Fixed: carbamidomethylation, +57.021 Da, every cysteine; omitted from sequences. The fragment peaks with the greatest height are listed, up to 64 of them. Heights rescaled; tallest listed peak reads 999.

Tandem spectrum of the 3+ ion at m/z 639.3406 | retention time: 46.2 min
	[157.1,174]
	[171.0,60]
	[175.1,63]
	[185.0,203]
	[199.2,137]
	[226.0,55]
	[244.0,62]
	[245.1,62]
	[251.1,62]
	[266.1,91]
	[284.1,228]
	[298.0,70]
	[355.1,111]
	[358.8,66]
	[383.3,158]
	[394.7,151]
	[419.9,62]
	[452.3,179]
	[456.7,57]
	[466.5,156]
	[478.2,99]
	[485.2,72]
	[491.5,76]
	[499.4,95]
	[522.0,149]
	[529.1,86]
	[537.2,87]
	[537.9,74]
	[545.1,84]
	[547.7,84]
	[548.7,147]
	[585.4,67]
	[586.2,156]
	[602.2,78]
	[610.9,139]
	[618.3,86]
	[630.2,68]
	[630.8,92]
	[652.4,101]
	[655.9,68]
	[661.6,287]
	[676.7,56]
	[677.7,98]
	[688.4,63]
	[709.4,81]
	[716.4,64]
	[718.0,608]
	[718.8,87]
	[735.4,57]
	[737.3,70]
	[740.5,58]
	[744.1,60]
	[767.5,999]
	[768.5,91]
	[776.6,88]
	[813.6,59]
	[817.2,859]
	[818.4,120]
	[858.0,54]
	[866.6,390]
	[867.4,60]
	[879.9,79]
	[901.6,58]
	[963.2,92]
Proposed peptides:
- SPVVVLTTTDDSREIQR	99%
Modifications: none | Calculated monoisotopic mass: 1915.0011 Da | Error: -0.6 ppm | Intensity explained: 54% | Backbone bonds with an ion: 9 of 16 | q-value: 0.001 | Protein match: Response regulator (BK022_04160, A0A1S1PAL1) | Protein's organism: Methylorubrum extorquens | Residues whose order the peaks leave open: S1-P2, T8-D10, S12-Q16
Peak labels: y13++ = 767.5 | y14++ = 817.2 | y12++ = 718.0 | y15++ = 866.6 | y11++ = 661.6 | b3 = 284.1 | b2 = 185.0 | y7++ = 452.3 | a2 or y1-H2O = 157.1 | b4 = 383.3 | y6++ = 394.7 | y10++ = 610.9 | y11-H2O++ = 652.4 | b3-H2O = 266.1 | y4 or y14+++ = 545.1 | y1 = 175.1

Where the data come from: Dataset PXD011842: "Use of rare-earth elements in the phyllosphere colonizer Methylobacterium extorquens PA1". Source organism: Methylorubrum extorquens PA1. Sample conditions: strain: PA1; material: bacterial cells. The protease used was trypsin. The mass spectrometer used was Orbitrap Fusion, with HCD as the fragmentation method. Fragment masses are of low resolution, good to about 0.5 m/z.